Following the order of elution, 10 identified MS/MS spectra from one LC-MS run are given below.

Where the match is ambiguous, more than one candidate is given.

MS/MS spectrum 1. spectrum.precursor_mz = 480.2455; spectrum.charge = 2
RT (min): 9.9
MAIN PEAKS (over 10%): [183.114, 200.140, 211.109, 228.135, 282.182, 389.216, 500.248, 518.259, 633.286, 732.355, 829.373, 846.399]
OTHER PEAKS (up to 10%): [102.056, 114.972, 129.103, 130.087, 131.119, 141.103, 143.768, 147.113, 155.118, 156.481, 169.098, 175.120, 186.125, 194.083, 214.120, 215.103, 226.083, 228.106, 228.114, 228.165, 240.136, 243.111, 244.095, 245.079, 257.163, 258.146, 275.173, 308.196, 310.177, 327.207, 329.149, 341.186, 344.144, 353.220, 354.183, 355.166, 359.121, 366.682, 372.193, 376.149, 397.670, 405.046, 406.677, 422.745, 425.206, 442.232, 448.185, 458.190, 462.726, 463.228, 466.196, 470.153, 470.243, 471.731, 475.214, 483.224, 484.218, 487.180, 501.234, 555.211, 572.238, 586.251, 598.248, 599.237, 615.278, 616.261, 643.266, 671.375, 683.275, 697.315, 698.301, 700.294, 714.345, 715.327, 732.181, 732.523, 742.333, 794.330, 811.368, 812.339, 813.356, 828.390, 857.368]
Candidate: LNVDENQK (confidence 0.99)
Precursor mass error: +4.7 ppm; Order not shown by the fragments: none
Fragment annotation:
- y1, 147.113
- y2, 275.173
- y3, 389.216
- y4, 518.259
- y5, 633.286
- y6, 732.355
- y6++, 366.682
- y7, 846.399
- b2, 228.135
- b3, 327.207
- b4, 442.232
- y1-H2O, 129.103
- y1-NH3, 130.087
- y2-H2O, 257.163
- y2-NH3, 258.146
- y3-NH3, 372.193
- y4-H2O, 500.248
- y4-NH3, 501.234
- y5-H2O, 615.278
- y5-NH3, 616.261
- y6-H2O, 714.345
- y6-NH3, 715.327
- y7-H2O, 828.390
- y7-NH3, 829.373
- b2-NH3, 211.109
- b3-NH3, 310.177
- b4-NH3, 425.206
- a2, 200.140
- prec-NH3++, 471.731
- internal-NV-CO, 186.125
- internal-NV, 214.120
- internal-VD, 215.103
- internal-EN-H2O, 226.083
- internal-NQ, 243.111
- internal-EN, 244.095
- internal-DE, 245.079
- internal-NVD, 329.149
- internal-VDE, 344.144
- internal-DEN, 359.121
- internal-NVDE, 458.190
- internal-DENQ, 487.180
- immonium E, 102.056

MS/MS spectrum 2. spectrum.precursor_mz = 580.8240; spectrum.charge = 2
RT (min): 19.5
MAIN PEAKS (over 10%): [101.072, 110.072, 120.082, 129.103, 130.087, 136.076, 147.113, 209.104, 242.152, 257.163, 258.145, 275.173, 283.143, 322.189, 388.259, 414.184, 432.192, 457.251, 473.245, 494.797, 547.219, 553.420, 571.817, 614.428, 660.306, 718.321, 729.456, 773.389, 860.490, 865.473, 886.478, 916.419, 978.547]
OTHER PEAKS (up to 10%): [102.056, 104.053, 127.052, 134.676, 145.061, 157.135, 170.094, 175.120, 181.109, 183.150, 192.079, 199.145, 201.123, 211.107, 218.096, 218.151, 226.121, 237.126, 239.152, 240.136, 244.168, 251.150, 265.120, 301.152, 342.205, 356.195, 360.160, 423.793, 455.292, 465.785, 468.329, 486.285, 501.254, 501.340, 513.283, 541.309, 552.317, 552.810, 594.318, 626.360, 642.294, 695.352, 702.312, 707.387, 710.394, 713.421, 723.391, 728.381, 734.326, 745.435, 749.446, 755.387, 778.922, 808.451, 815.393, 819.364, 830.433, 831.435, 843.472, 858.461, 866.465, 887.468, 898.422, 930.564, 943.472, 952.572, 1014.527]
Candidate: GDKMDIIIQK (confidence 0.99)
Precursor mass error: +5.5 ppm; Order not shown by the fragments: none
Fragment annotation:
- y1, 147.113
- y2, 275.173
- y3, 388.259
- y4, 501.340
- y5, 614.428
- y6, 729.456
- y7, 860.490
- y8++, 494.797
- y9++, 552.317
- b3, 301.152
- b4, 432.192
- b5, 547.219
- b6, 660.306
- b7, 773.389
- b8, 886.478
- b9, 1014.527
- y1-H2O, 129.103
- y1-NH3, 130.087
- y2-H2O, 257.163
- y2-NH3, 258.145
- y7-NH3, 843.472
- y8-NH3++, 486.285
- b3-H2O, 283.143
- b4-H2O, 414.184
- b6-H2O, 642.294
- b7-H2O, 755.387
- a2, 145.061
- prec-H2O++, 571.817
- internal-DII, 342.205
- internal-MDI, 360.160
- internal-DIII, 455.292
- internal-MDII, 473.245
- immonium Q, 101.072
- immonium M, 104.053
Further peaks fit a co-eluting peptide: AHLPATTALGTIHPQGR (3+, m/z 580.99): y1 175.120, b2 209.104, b3 322.189, y4 457.251, y7 808.451, y8 865.473, y9 978.547

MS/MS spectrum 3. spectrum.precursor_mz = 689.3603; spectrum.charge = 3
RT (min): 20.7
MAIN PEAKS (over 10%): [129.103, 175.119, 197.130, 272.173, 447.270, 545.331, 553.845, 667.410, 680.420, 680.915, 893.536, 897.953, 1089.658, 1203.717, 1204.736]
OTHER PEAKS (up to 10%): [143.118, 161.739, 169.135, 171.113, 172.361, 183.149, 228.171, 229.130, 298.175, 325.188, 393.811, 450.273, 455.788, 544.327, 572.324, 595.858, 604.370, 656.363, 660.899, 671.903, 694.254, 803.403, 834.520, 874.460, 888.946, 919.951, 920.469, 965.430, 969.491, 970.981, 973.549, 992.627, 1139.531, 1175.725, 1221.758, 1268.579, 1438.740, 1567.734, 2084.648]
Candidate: KVEAVEFAVKYDDGKDPR (confidence 0.99)
Precursor mass error: +5.3 ppm; Order not shown by the fragments: E3-E6, F7-K10, Y11-D16
Fragment annotation:
- y1, 175.119
- y2, 272.173
- y8, 965.430
- y16++, 919.951
- y17++, 969.491
- b2, 228.171
- b6, 656.363
- b16++, 897.953
- b16-H2O++, 888.946

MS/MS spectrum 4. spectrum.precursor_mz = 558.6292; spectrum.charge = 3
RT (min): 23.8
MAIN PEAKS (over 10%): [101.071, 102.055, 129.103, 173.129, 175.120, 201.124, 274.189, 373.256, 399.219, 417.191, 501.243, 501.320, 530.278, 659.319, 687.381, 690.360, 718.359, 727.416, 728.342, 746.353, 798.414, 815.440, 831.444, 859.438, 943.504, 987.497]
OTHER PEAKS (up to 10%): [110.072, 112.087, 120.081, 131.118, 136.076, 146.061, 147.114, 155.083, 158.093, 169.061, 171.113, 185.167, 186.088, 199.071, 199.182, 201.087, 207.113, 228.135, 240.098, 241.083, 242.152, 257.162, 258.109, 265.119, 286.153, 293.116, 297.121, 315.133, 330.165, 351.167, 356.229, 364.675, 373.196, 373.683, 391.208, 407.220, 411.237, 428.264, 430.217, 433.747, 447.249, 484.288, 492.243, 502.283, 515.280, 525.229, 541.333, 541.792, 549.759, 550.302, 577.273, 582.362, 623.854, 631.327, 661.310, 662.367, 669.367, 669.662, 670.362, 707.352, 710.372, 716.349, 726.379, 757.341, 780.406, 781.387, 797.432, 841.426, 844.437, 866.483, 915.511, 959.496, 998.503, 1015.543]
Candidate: REMLESLQEGQVVR (confidence 0.99)
Precursor mass error: +5.4 ppm; Protein: 4-hydroxy-3-methylbut-2-enyl diphosphate reductase (ispH, A0A1M6HHQ0); Position in protein: 509-522; Order not shown by the fragments: R1-E2, E9-G10
Fragment annotation:
- y1, 175.120
- y2, 274.189
- y3, 373.256
- y4, 501.320
- y6, 687.381
- y7, 815.440
- b2, 286.153
- b3, 417.191
- b4, 530.278
- b5, 659.319
- b5++, 330.165
- b6, 746.353
- b6++, 373.683
- b7, 859.438
- b7++, 430.217
- b8, 987.497
- y1-NH3, 158.093
- y2-NH3, 257.162
- y3-NH3, 356.229
- y4-NH3, 484.288
- y6-H2O, 669.367
- y6-NH3, 670.362
- y7-H2O, 797.432
- y7-NH3, 798.414
- y7-H2O++, 399.219
- b6-H2O, 728.342
- b6-H2O++, 364.675
- b7-H2O, 841.426
- a4, 502.283
- a5, 631.327
- a6, 718.359
- a7, 831.444
- a8, 959.496
- internal-SL-CO, 173.129
- internal-GQ, 186.088
- internal-SL, 201.124
- internal-QV, 228.135
- internal-QE-H2O, 240.098
- internal-LQ, 242.152
- internal-QE, 258.109
- internal-QEG-H2O, 297.121
- internal-QEG, 315.133
- immonium Q, 101.071
- immonium E, 102.055
- immonium R-NH3, 112.087

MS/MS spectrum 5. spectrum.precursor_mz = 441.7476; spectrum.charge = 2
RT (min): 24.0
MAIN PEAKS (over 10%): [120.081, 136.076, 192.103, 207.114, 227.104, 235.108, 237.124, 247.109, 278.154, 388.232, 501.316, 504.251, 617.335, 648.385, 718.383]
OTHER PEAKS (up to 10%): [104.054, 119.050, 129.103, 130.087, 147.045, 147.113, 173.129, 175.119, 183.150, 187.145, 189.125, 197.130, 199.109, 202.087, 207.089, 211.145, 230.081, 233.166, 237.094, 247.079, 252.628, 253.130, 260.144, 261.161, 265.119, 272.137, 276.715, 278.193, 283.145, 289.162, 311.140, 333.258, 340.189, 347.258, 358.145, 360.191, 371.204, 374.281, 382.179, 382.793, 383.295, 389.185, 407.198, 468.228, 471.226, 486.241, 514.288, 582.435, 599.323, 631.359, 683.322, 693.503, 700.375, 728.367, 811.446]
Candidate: AYFIVNR (confidence 0.99)
Precursor mass error: +5.3 ppm; Protein: Aminodeoxyfutalosine synthase (mqnE, A0A1M6J679); Position in protein: 56-62; Order not shown by the fragments: none
Fragment annotation:
- y1, 175.119
- y2, 289.162
- y3, 388.232
- y4, 501.316
- y5, 648.385
- y6, 811.446
- b2, 235.108
- b3, 382.179
- y2-NH3, 272.137
- y3-NH3, 371.204
- y5-NH3, 631.359
- a2, 207.114
- internal-FI-CO, 233.166
- internal-FI, 261.161
- internal-YF-CO, 283.145
- internal-YF, 311.140
- immonium F, 120.081
- immonium Y, 136.076

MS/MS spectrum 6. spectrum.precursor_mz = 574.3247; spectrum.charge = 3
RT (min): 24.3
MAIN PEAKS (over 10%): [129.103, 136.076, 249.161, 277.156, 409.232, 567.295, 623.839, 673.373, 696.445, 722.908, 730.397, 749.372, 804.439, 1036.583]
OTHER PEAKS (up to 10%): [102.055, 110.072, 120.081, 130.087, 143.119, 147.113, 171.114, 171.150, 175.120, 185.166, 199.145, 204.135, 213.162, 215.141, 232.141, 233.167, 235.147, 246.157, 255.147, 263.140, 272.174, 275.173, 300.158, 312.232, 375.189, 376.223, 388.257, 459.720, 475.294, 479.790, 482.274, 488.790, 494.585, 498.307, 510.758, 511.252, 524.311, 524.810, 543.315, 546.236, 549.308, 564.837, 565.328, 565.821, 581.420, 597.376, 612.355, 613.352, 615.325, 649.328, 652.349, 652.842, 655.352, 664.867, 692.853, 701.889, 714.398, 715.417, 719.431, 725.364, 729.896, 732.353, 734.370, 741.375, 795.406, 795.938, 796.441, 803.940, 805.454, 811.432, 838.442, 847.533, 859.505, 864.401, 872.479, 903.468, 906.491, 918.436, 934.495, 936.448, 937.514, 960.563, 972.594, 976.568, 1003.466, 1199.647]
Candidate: LYVVILRDPQDHPR (confidence 0.99)
Precursor mass error: +5.9 ppm; Protein: Bifunctional phosphoglucose/phosphomannose isomerase (SAMN02745219_00584, A0A1M6C3N7); Position in protein: 269-282; Order not shown by the fragments: P9-D11
Fragment annotation:
- y1, 175.120
- y2, 272.174
- y3, 409.232
- y6, 749.372
- y6++, 375.189
- y7, 864.401
- y8++, 510.758
- y9++, 567.295
- y10++, 623.839
- y11++, 673.373
- y12++, 722.908
- y12+++, 482.274
- y13++, 804.439
- b2, 277.156
- b3, 376.223
- b4, 475.294
- b8, 972.594
- y2-NH3, 255.147
- y6-NH3, 732.353
- y8-NH3, 1003.466
- y10-NH3++, 615.325
- y11-NH3++, 664.867
- y12-NH3++, 714.398
- a2, 249.161
- internal-VV-CO, 171.150
- internal-VI-CO, 185.166
- internal-VV, 199.145
- internal-VI, 213.162
- internal-YV-CO, 235.147
- internal-YV, 263.140
- internal-VVI, 312.232
- internal-ILRD, 498.307
- immonium H, 110.072
- immonium Y, 136.076

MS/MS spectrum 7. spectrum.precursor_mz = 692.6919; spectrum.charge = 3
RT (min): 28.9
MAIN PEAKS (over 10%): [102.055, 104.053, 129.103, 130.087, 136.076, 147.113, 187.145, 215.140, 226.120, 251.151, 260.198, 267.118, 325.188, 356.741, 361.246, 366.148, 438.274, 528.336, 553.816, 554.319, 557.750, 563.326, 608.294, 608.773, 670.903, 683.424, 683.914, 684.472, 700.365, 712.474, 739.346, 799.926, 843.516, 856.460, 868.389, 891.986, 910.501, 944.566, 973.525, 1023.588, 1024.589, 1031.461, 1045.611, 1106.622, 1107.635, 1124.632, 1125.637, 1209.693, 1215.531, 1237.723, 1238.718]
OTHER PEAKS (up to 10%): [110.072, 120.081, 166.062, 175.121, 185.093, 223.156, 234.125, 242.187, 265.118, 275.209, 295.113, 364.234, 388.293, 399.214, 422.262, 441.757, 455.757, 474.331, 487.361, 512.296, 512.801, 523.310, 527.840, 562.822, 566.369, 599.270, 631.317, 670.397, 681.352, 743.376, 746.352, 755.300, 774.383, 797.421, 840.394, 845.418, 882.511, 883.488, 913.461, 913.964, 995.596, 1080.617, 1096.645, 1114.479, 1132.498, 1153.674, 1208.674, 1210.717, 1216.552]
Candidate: LHLDEMEYTTMPQVLKK (confidence 0.99)
Precursor mass error: +5.2 ppm; Protein: Fructose-1,6-bisphosphate aldolase/phosphatase (fbp, A0A1M6EZI1); Position in protein: 339-355; Order not shown by the fragments: L1-H2, D4-M6, P12-Q13
Fragment annotation:
- y1, 147.113
- y2, 275.209
- y3, 388.293
- y4, 487.361
- y6, 712.474
- y6++, 356.741
- y7, 843.516
- y7++, 422.262
- y8, 944.566
- y9, 1045.611
- y9++, 523.310
- y10, 1208.674
- y15++, 913.461
- b2, 251.151
- b3, 364.234
- b6, 739.346
- b7, 868.389
- b8, 1031.461
- b9, 1132.498
- y1-H2O, 129.103
- y1-NH3, 130.087
- b9-H2O++, 557.750
- b10-H2O, 1215.531
- a2, 223.156
- a7, 840.394
- internal-PQV, 325.188
- internal-PQVL, 438.274
- internal-PQVLK, 566.369
- immonium E, 102.055
- immonium M, 104.053
- immonium H, 110.072
- immonium Y, 136.076
- y15++ 13C, 913.964
Further peaks fit a co-eluting peptide: TIDRVDPLLTLK (2+, m/z 692.42): b2 215.140, y2 260.198, y3 361.246, y4 474.331, y6 684.472, b6 700.365, b7 797.421, b8 910.501, b9 1023.588, b10 1124.632, b11 1237.723

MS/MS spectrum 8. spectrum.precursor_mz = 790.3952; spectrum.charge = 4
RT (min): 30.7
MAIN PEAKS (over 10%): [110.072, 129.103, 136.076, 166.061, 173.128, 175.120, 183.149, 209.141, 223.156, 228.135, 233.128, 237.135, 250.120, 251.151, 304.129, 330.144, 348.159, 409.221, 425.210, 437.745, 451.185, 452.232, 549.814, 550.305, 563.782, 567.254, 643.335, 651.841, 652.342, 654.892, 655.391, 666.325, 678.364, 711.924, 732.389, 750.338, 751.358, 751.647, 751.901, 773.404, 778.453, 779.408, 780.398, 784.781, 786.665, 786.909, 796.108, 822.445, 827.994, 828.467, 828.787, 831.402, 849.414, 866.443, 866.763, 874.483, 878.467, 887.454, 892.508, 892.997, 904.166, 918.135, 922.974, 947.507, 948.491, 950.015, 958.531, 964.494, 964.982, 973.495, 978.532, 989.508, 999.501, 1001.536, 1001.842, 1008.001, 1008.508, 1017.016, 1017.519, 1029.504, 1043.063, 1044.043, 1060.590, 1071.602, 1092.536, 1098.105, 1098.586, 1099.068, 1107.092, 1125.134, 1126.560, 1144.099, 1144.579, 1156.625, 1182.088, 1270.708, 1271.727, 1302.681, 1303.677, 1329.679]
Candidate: IHMEEDAGKLIHQGTIATSPYSLVDYNR (confidence 0.90)
Precursor mass error: +0.5 ppm; Protein: Aspartyl/glutamyl-tRNA(Asn/Gln) amidotransferase subunit B (gatB, A0A1M6ITQ7); Position in protein: 122-149; Order not shown by the fragments: I1-H2, M3-I16, Y26-N27
Fragment annotation:
- y1, 175.120
- y3, 452.232
- y4, 567.254
- y5, 666.325
- y6, 779.408
- y7, 866.443
- y8, 1029.504
- y9, 1126.560
- y9++, 563.782
- b2, 251.151
- b16++, 887.454
- b17++, 922.974
- b18++, 973.495
- b19++, 1017.016
- y7-NH3, 849.414
- y7-NH3++, 425.210
- b18-H2O++, 964.494
- b18-NH3++, 964.982
- b19-H2O++, 1008.001
- b19-NH3++, 1008.508
- a2, 223.156
- internal-SPY-H2O, 330.144
- internal-SPY, 348.159
- immonium H, 110.072
- immonium Y, 136.076
- b19++ 13C, 1017.519

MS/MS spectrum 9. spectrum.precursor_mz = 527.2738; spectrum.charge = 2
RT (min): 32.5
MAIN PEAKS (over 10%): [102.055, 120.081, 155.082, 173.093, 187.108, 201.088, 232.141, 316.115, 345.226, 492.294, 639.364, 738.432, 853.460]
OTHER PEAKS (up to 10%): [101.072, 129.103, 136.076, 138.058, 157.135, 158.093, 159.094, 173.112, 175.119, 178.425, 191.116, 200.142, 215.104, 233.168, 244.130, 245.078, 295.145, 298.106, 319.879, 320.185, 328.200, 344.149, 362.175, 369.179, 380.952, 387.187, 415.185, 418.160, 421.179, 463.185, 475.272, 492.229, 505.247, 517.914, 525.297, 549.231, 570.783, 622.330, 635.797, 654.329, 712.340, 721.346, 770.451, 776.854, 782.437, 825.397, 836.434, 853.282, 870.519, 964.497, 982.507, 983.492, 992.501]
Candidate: AEDVFFIGR (confidence 0.99)
Precursor mass error: +3.7 ppm; Protein: Glutamine--fructose-6-phosphate aminotransferase [isomerizing] (glmS, A0A1M6E4Q7); Position in protein: 465-473; Order not shown by the fragments: none
Fragment annotation:
- y1, 175.119
- y2, 232.141
- y3, 345.226
- y4, 492.294
- y5, 639.364
- y5++, 320.185
- y6, 738.432
- y7, 853.460
- y8, 982.507
- b2, 201.088
- b3, 316.115
- b4, 415.185
- y1-NH3, 158.093
- y3-NH3, 328.200
- y4-NH3, 475.272
- y7-NH3, 836.434
- y8-H2O, 964.497
- b3-H2O, 298.106
- a2, 173.093
- a4, 387.187
- internal-DV-CO, 187.108
- internal-DV, 215.104
- internal-ED, 245.078
- internal-FF, 295.145
- internal-EDV, 344.149
- internal-DVF, 362.175
- immonium E, 102.055
- immonium F, 120.081

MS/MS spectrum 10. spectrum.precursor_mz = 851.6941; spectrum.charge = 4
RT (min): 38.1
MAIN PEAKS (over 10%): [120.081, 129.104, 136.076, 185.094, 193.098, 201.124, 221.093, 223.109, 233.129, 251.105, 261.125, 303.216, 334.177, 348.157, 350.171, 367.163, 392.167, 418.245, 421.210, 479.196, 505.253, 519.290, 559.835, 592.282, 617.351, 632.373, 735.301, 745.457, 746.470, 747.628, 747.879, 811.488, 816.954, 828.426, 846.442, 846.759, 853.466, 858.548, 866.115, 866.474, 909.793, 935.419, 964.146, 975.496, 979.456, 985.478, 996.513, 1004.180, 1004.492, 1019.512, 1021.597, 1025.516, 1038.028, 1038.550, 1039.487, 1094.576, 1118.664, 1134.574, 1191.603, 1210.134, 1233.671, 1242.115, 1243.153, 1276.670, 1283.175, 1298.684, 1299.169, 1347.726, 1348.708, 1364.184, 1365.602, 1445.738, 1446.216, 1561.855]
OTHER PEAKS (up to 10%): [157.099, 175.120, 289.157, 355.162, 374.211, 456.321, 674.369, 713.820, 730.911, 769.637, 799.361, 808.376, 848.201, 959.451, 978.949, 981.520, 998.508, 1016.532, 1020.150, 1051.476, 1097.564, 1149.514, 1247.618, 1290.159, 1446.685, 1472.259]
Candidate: GYISPYMITDTEKMEAILNDPYILITDRK (confidence 0.90)
Precursor mass error: +11.2 ppm; Protein: Chaperonin GroEL (groEL, A0A1M6E6S5); Position in protein: 197-225; Order not shown by the fragments: G1-Y2, P5-I17, R28-K29
Fragment annotation:
- y2, 303.216
- y3, 418.245
- y4, 519.290
- y5, 632.373
- y6, 745.457
- y7, 858.548
- y8, 1021.597
- y9, 1118.664
- y9++, 559.835
- y10, 1233.671
- y10++, 617.351
- y11, 1347.726
- y11++, 674.369
- y12++, 730.911
- b2, 221.093
- b3, 334.177
- b4, 421.210
- y1-H2O, 129.104
- a2, 193.098
- internal-SPY, 348.157
- internal-PYI, 374.211
- internal-PYM, 392.167
- internal-SPYM, 479.196
- internal-PYMI, 505.253
- immonium Y, 136.076

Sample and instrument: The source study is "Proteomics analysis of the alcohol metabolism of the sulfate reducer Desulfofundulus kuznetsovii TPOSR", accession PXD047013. The sample was obtained from Desulfofundulus sp. TPOSR. Sample conditions: strain: TPOSR (DSM 110707); genome: GCF_011393055.1; material: cells; treatment: lactate (20 mM) as electron donor; time: mid-exponential phase. Digestion: trypsin. For these measurements the instrument was Orbitrap Exploris 480 and fragmentation was done by HCD.